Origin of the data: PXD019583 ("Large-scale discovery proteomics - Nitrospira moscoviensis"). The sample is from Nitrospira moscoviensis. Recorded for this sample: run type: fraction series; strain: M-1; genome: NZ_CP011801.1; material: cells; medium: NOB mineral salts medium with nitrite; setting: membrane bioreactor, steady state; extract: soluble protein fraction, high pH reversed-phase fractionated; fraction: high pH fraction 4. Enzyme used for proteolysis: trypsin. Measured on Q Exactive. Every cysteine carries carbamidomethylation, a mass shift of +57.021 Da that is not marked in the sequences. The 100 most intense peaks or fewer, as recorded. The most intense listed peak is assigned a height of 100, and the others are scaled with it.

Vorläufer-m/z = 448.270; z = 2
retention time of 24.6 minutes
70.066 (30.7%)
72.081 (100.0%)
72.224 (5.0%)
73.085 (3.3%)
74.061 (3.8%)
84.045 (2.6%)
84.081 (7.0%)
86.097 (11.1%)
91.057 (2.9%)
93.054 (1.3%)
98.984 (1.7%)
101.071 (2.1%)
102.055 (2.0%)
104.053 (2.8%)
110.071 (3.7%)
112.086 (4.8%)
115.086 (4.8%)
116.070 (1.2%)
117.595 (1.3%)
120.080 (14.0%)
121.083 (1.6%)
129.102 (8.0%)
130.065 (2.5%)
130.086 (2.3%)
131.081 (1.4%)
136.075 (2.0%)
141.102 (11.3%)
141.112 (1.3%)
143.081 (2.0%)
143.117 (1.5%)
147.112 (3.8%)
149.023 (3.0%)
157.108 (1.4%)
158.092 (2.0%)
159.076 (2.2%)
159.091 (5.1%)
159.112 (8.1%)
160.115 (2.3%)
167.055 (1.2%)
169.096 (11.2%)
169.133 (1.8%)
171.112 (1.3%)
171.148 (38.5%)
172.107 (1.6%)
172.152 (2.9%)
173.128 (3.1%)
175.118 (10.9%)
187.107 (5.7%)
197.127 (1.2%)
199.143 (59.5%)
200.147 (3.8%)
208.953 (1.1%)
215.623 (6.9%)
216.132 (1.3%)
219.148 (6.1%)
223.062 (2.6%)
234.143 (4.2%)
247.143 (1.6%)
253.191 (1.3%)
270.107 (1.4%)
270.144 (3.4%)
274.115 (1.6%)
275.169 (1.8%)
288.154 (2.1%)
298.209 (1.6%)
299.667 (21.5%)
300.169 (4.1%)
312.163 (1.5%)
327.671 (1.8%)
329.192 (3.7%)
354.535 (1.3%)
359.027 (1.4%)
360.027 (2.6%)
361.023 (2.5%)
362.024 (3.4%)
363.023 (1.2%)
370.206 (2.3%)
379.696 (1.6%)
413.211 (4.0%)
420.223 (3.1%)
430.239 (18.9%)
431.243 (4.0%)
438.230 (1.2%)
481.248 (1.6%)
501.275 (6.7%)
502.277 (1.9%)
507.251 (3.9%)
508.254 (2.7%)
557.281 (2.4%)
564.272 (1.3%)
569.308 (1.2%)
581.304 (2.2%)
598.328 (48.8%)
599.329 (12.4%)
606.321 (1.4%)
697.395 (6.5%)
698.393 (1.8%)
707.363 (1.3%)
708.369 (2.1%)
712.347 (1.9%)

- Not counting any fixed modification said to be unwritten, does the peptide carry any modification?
  No modification to report.

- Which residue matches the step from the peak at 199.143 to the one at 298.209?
  Observed difference: 99.066. Matching residue: valine (V). Residue mass: 99.068.

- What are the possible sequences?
  VVVPAPTGR 99%

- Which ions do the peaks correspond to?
  immonium V 72.081
b2 199.143
y6 598.328
a2 171.148
immonium P 70.066
y6²⁺ 299.667
y4 430.239
y6 13C 599.329
internal PA-CO 141.102
internal PA 169.096
y1 175.118
y4²⁺ 215.623
y5 501.275
y7 697.395
immonium R-NH3 112.086
y6²⁺ 13C 300.169
y4-NH3 413.211
y4 13C 431.243
immonium T 74.061
b2 13C 200.147
internal APT 270.144
immonium V 13C 73.085
a2 13C 172.152
internal TG 159.076
y6-NH3 581.304
y1-NH3 158.092
y5 13C 502.277
y7 13C 698.393
internal VP-CO 169.133
b3 298.209
internal TG-CO 131.081
y1-H2O 157.108
internal VP 197.127
Probably mixed in: VSTVSWSK, charge 2, m/z 447.24; its peaks: y1 147.112, b2 187.107, y2 234.143, b3 288.154, y3 420.223, y4 507.251, y5 606.321